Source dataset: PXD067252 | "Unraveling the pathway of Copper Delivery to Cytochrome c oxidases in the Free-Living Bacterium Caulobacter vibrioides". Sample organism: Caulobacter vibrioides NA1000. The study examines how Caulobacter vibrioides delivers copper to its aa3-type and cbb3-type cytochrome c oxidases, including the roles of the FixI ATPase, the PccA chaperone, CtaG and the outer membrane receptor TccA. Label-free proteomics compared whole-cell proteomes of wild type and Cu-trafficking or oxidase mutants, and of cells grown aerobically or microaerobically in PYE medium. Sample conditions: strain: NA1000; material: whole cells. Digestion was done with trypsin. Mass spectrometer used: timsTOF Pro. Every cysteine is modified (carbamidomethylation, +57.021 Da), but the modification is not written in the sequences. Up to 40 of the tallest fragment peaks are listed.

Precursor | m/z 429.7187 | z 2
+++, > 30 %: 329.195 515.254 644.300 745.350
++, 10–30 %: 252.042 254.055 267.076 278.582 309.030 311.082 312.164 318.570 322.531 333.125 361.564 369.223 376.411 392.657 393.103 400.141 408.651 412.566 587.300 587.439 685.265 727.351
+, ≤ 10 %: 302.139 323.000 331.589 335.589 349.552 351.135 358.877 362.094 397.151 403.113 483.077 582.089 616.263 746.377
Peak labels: y(3)-NH3 (312.164); y(3) (329.195); y(5) (515.254); y(6) (644.300); y(7)-H2O (727.351); y(7) (745.350)
Ranking:
1) LTEGEPGR	99%
Modified residues: none | Formula: C35H59N11O14 | Theoretical neutral mass: 857.4243 Da | Precursor error: -1.7 ppm | Share of listed intensity explained: 45% | Bonds covered: 4 of 7 | Protein's organism: Caulobacter vibrioides